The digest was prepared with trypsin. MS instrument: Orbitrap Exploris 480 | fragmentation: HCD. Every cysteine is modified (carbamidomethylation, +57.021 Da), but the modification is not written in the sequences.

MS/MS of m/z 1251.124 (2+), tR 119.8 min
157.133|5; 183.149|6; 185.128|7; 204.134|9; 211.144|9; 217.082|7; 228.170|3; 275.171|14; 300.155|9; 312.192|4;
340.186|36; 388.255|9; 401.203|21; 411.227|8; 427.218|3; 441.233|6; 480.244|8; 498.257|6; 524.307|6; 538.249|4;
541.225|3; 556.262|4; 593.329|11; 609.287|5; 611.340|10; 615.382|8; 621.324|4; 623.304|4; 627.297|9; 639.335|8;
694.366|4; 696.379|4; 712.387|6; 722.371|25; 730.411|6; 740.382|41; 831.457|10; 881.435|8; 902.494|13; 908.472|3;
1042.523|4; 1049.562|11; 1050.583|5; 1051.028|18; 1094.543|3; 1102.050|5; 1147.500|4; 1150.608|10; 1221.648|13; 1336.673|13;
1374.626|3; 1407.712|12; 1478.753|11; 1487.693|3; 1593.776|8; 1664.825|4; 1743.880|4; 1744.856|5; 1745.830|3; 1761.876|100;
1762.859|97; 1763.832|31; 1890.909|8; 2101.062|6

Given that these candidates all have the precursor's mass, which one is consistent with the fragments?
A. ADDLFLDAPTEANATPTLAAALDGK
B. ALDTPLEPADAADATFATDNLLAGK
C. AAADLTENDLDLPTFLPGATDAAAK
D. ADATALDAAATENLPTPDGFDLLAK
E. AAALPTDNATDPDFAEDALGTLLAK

Answer: B

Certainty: 99%
Matched peaks: 204.13 y2+ | 275.17 y3+ | 388.26 y4+ | 615.38 y6+ | 730.41 y7+ | 831.46 y8+ | 902.49 y9+ | 1049.56 y10+ | 1150.61 y11+ | 1221.65 y12+ | 1336.67 y13+ | 1407.71 y14+ | 1478.75 y15+ | 1593.78 y16+ | 1664.83 y17+ | 1761.88 y18+ | 881.44 y18++ | 1890.91 y19+ | 1051.03 y21++ | 185.13 b2+ | 300.16 b3+ | 401.20 b4+ | 498.26 b5+ | 611.34 b6+ | 740.38 b7+ | 908.47 b9+ | 1094.54 b11+ | 480.24 b5-H2O+ | 593.33 b6-H2O+ | 722.37 b7-H2O+ | 157.13 a2+ | 712.39 a7+ | 183.15 int PL-CO | 211.14 int PL | 217.08 int DT | 312.19 int TPL | 340.19 int PLE | 411.23 int LEPA | 427.22 int LDTP | 441.23 int TPLE | 541.23 int PADAAD | 623.30 int PLEPAD